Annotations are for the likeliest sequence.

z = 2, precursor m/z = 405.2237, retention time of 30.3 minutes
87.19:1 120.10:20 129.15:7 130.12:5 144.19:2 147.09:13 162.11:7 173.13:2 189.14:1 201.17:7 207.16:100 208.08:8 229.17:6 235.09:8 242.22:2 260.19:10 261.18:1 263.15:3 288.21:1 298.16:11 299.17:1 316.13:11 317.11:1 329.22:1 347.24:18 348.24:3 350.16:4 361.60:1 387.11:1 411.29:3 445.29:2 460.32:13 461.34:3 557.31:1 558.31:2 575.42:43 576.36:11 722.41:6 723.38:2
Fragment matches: 207.16 a2, 575.42 y5, 120.10 imm F, 347.24 y3, 147.09 y1, 460.32 y4, 576.36 y5 13C, 260.19 y2, 235.09 b2, 129.15 y1-H2O, 722.41 y6, 350.16 b3, 461.34 y4 13C, 723.38 y6 13C
Suggested sequence: SFDISLK, near certain, 99%
PTMs: none | Formula: C37H60N8O12 | Calculated monoisotopic mass: 808.4331 Da | Precursor error: -0.3 ppm | Backbone bonds with an ion: 6 of 6 | From protein: HPrNtr domain-containing protein (Ccel_2245, B8I4T2) | Protein positions: 3-9 | Observed mass: 808.433 Da

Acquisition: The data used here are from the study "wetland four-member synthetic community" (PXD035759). Enzyme: trypsin. Acquisition: HCD on LTQ Orbitrap Elite. The fragment scans are low resolution (about ±0.5 m/z).